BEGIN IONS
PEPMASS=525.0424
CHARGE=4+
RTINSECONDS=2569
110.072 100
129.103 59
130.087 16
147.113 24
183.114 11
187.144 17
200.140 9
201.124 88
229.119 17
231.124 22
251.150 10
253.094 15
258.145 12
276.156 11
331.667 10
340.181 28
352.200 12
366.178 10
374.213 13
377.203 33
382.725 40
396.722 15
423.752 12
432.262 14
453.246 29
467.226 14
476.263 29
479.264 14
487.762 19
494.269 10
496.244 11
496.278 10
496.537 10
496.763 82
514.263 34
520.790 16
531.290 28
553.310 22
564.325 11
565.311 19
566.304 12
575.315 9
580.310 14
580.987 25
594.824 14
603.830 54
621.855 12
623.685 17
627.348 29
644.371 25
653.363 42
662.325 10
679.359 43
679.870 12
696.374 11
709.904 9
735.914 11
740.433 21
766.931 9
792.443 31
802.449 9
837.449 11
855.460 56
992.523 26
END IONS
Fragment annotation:
y1	147.11
y2	276.16
y3	377.20
y4	514.26
y5	627.35
y6	740.43
y7	855.46
y8	992.52
y8++	496.76
y9++	553.31
y10++	603.83
y11++	653.36
y12++	709.90
y13++	766.93
y14++	802.45
y15+++	580.99
y16+++	623.69
b2	229.12
b4	494.27
b5	565.31
b6	679.36
b6++	340.18
b7	792.44
b7++	396.72
b11++	621.86
b12+++	453.25
b13++	735.91
y1-H2O	129.10
y1-NH3	130.09
y2-H2O	258.15
y7-H2O	837.45
y8-H2O++	487.76
y10-H2O++	594.82
b4-H2O	476.26
b6-NH3	662.33
b6-NH3++	331.67
a2	201.12
prec-NH3++++	520.79
internal-LH	251.15
internal-HD	253.09
internal-TLH	352.20
internal-LHD	366.18
internal-TLHD	467.23
internal-LHDI	479.26
imm(H)	110.07
Hits:
  DLKHANIVTLHDIIHTEK (0.99)
Formula: C93H153N27O28
Calculated monoisotopic mass: 2096.1378 Da
Precursor error: +1.3 ppm
Intensity explained: 80%
Cleavages seen: 16 of 17
Protein: Cyclin-dependent kinase 16 (CDK16, Q00536)
Residues: 217-234
Neutral mass: 2096.140 Da

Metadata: The specimen is from Homo sapiens. The proteins had been digested by trypsin. Spectra were acquired by HCD fragmentation.